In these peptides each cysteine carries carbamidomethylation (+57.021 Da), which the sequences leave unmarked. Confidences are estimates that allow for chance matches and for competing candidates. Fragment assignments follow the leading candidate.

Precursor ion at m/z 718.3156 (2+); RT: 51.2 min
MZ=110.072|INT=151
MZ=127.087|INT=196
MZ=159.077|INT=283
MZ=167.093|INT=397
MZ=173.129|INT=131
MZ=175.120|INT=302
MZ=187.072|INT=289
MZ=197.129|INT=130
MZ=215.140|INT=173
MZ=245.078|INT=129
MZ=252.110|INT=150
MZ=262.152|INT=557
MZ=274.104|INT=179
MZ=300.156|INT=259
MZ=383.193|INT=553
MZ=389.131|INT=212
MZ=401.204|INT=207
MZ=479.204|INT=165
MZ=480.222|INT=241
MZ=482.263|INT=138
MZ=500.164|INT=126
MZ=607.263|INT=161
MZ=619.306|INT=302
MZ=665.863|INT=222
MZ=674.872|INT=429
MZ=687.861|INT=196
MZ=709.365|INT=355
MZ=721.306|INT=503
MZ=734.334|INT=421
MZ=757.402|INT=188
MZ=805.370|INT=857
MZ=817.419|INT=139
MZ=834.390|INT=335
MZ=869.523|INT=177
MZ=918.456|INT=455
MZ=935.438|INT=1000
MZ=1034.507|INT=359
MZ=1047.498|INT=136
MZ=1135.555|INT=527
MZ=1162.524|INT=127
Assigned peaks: 175.120 is y1 +R | 262.152 is y2 +S | 619.306 is y5 +ELD | 734.334 is y6 +D | 805.370 is y7 +A | 918.456 is y8 +L | 1047.498 is y9 +E | 1162.524 is y10 +D | 159.077 is b2 +TG | 274.104 is b3 +D | 389.131 is b4 +D | 500.164 is b5-H2O | 300.156 is LAD internal
Assignment: TGDDELADELDSR
Estimated probability: 99%
Share of listed intensity explained: 36% | Bonds covered: 9 of 12 | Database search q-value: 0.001 | Measured neutral mass: 1434.617 Da

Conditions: Sample: Methanococcus maripaludis. The study asks which genes and proteins of the methanogenic archaeon Methanococcus maripaludis respond to selenium supply. Five replicate cultures grown with selenite (culture 0) were serially passaged eight times in selenium-free medium (cultures 1 to 8), and the proteome and transcriptome of selenium-adequate and selenium-depleted cells were compared. Selenium sources and putative transporter mutants were further tested with a reporter strain. Recorded for this sample: strain: JJ (DSM 2067); genome: CP026606; material: cells; medium: McSe medium. The digestion used trypsin. Instrument: Q Exactive; fragmentation: HCD.